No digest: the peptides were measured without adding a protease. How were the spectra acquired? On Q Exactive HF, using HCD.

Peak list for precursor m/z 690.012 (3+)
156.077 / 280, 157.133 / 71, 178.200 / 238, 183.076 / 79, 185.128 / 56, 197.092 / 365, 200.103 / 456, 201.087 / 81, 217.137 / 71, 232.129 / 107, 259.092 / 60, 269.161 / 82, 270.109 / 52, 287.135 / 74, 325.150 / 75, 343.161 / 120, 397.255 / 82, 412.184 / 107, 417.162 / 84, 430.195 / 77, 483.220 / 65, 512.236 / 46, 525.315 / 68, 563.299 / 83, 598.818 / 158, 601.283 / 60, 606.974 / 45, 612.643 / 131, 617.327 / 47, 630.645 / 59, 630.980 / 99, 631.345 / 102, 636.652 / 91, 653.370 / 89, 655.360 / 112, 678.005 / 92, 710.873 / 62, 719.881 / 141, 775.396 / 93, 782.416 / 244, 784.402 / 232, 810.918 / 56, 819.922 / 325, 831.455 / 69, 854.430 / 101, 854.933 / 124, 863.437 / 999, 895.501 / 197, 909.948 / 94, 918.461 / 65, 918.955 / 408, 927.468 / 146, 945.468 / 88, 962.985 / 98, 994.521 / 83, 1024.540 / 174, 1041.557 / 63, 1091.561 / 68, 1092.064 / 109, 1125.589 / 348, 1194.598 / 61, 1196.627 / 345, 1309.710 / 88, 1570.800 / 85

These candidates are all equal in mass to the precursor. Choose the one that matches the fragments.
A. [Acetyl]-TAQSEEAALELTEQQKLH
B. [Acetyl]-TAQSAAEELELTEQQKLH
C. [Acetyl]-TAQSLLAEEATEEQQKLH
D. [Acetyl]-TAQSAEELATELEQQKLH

(D)

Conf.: firm
Fragment ions: y1 156.077 | y2 269.161 | y3 397.255 | y4 525.315 | y5 653.370 | y6 782.416 | y7 895.501 | y8 1024.540 | y9 1125.589 | y9^2 563.299 | y10 1196.627 | y10^2 598.818 | y11 1309.710 | y11^2 655.360 | y12^2 719.881 | y13^2 784.402 | y14^2 819.922 | y15^2 863.437 | y16^2 927.468 | y17^2 962.985 | b3 343.161 | b4 430.195 | y12-H2O^2 710.873 | y13-H2O^2 775.396 | y14-H2O^2 810.918 | y15-H2O^2 854.430 | y16-H2O^2 918.461 | y16-NH3^2 918.955 | b2-H2O 197.092 | b3-H2O 325.150 | b4-H2O 412.184 | b5-H2O 483.220 | internal LA-CO 157.133 | internal AE-H2O 183.076 | internal LA 185.128 | internal AQ 200.103 | internal AE 201.087 | internal EE 259.092 | internal AQS 287.135 | internal SAEE 417.162 | y15-H2O^2 isotope 854.933